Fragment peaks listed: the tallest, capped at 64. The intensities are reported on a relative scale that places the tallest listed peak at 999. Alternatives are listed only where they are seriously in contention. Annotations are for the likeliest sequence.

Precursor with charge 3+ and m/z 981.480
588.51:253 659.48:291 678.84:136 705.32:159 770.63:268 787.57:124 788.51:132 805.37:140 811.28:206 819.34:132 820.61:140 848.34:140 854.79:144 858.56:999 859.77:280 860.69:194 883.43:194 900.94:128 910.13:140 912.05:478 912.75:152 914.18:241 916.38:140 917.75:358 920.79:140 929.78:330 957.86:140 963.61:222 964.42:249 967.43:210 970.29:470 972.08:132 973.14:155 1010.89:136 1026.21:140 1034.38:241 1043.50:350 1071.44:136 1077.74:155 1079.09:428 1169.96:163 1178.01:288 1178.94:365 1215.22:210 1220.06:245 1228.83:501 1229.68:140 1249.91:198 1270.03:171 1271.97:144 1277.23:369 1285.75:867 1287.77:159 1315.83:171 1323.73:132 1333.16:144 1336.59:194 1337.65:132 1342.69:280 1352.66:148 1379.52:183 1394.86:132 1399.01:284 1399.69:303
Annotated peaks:
- y8, 858.56
- b23^2, 1228.83
- y23^2, 1277.23
- b17^2, 929.78
- y25^2, 1399.69
- y6, 659.48
- b22^2, 1178.01
- b26^2, 1399.01
- y5, 588.51
- y7, 787.57
Call: SGNMSNM[Oxidation]SELKEFTVDAQVAQATINLK - 0.85; or other - 0.15
Chemical formula: C123H204N34O45S2; Calculated monoisotopic mass: 2941.4161 Da; Matched intensity: 25%; Cleavages seen: 9 of 26; Precursor neutral mass: 2941.418 Da; Residues the ladder does not order: S1-G2, N3-M4, S5-A17, Q18-V19, I24-L26

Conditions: The study's record names Bathymodiolus thermophilus and Bathymodiolus azoricus. Conditions of this sample: material: gill tissue. Digestion protease: trypsin. Fragment m/z values are accurate only to about 0.5.